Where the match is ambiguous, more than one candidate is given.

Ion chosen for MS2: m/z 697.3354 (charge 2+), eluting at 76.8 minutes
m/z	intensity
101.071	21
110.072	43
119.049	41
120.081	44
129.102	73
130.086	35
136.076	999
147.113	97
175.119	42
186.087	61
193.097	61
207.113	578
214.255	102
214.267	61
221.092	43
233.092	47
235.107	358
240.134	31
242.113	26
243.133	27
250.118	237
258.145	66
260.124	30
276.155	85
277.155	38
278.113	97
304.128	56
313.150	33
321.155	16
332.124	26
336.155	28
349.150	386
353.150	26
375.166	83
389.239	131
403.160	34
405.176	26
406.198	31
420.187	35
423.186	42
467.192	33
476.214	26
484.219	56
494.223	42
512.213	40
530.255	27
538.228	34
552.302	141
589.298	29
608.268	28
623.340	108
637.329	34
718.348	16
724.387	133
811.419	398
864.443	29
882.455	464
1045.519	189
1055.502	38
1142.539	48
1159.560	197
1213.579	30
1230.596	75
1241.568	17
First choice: no peptide assigned
Neutral mass: 1392.656 Da

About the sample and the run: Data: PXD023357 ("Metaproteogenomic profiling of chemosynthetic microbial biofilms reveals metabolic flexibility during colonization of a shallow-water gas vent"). Sample details: organism: microbial mat metagenome (Epsilon- and Gammaproteobacteria); material: filamentous microbial biofilm; setting: shallow-water marine gas vent, about 3 m depth; extract: total protein, Laemmli buffer and urea, in-gel trypsin digest; method: label-free nanoLC-MS/MS, C18, Q Exactive HF, data-dependent acquisition. Digested with trypsin.